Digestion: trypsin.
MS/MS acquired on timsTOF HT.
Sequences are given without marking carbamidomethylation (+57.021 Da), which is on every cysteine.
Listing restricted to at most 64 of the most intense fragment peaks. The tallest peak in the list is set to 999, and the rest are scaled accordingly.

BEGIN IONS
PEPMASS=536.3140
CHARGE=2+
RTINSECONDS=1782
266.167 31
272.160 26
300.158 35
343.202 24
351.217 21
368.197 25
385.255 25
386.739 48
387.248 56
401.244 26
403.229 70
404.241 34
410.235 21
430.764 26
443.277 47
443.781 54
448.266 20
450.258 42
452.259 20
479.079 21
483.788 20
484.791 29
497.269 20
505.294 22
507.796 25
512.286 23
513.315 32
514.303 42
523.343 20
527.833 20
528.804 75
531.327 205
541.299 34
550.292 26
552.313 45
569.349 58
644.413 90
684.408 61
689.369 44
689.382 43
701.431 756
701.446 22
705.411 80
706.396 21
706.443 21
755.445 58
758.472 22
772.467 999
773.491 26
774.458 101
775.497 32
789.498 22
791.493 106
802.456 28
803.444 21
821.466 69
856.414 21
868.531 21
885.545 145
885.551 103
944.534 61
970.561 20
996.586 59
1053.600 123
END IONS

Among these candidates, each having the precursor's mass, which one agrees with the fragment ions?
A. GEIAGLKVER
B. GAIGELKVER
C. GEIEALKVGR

GEIAGLKVER, choice A.

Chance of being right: 0.99
Annotated peaks: 403.229 y3; 531.327 y4; 644.413 y5; 701.431 y6; 351.217 y6++; 772.467 y7; 386.739 y7++; 885.551 y8; 443.277 y8++; 507.796 y9++; 300.158 b3; 541.299 b6; 513.315 y4-H2O; 514.303 y4-NH3; 684.408 y6-NH3; 755.445 y7-NH3; 868.531 y8-NH3; 996.586 y9-H2O; 272.160 a3